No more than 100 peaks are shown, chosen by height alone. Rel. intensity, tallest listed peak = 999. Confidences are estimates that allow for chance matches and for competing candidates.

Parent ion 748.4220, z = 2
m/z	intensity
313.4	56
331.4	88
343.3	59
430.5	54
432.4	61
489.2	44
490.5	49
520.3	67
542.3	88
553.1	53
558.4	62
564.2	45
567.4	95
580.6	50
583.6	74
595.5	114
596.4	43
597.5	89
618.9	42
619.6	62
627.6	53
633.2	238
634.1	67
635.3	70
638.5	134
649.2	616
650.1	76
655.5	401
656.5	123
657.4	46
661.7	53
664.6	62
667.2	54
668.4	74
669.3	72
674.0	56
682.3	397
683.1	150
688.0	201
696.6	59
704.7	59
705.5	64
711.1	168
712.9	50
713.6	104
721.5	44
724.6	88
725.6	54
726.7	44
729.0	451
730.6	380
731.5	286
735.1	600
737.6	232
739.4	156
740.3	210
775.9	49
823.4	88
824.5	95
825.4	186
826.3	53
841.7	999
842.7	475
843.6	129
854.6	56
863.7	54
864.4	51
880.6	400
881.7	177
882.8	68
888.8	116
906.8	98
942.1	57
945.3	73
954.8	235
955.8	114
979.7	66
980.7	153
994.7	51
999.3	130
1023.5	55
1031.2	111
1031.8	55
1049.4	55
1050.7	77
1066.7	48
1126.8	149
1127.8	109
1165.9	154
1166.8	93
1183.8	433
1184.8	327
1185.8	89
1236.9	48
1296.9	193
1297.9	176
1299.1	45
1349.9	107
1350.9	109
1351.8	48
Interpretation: AQLGD(+57.02)LPWQVAIK (90%)
Elemental formula: C69H110N18O19; Calculated mass: 1494.8195 Da; Cleavages seen: 9 of 12; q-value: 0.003; Organism: Homo sapiens; Neutral mass: 1494.829 Da; Order not fixed by the main ion series: A1-Q2, P7-Q9
Ion assignments: y3 = 331.4, y4 = 430.5, y7 = 841.7, y8 = 954.8, y9 = 1126.8, y10 = 1183.8, y11 = 1296.9, y11^2 = 649.2, b5 = 542.3, b6 = 655.5, b9 = 1066.7, b11 = 1236.9, b12 = 1349.9, b6-NH3 = 638.5, a6 = 627.6, b6 iso1 = 656.5, y7 iso1 = 842.7, y8 iso1 = 955.8, y9 iso1 = 1127.8, y10 iso1 = 1184.8, y11 iso1 = 1297.9, b12 iso1 = 1350.9

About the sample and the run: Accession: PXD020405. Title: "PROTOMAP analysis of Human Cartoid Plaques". Sample origin: Homo sapiens. Sample conditions: material: carotid atherosclerotic plaque tissue; clinical group: carotid atherosclerosis; method: SDS-PAGE in-gel tryptic digest, label-free LC-MS/MS; fraction: gel band 14. Protein digestion was performed with trypsin. Tandem mass spectra were obtained by CID. Fragments were measured at unit resolution, so match them within 0.5 m/z.